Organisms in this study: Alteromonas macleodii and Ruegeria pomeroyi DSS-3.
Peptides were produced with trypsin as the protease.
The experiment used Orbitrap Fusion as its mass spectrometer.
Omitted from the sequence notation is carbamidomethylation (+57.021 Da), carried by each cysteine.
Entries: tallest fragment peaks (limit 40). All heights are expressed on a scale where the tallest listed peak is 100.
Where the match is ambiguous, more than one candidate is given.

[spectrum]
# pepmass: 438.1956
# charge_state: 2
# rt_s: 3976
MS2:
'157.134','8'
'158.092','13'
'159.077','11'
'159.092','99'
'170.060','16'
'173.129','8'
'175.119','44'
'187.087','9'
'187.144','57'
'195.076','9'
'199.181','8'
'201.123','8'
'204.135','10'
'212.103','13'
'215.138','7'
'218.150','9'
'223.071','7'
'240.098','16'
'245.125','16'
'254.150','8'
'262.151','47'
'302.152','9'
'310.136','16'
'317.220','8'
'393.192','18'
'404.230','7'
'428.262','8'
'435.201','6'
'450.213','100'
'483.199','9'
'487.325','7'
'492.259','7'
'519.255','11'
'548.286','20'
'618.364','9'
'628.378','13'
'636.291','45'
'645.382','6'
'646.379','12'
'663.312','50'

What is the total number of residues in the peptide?
The peptide is 7 residues long.

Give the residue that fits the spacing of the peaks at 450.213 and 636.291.
Peak-to-peak difference 186.078; matches tryptophan (W), residue mass 186.079.

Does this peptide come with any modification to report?
Yes. On the peptide: cyclisation to pyroglutamate on the N-terminus.

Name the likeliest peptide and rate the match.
{"[Gln->pyro-Glu]-QQWGMSR": 0.99}

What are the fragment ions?
ion	m/z
y1	175.119
y2	262.151
y3	393.192
y4	450.213
y5	636.291
b2	240.098
b4	483.199
y1-NH3	158.092
y2-NH3	245.125
y5-NH3(2+)	310.136
b2-NH3	223.071
a2	212.103
W immonium	159.092

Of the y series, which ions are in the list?
y1, y2, y3, y4 and y5.

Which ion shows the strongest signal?
The ion at m/z 450.213 is y4, corresponding to the last 4 residues (GMSR), charge 1+.

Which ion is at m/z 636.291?
It is y5 at m/z 636.291: the last 5 residues (WGMSR), charge 1+.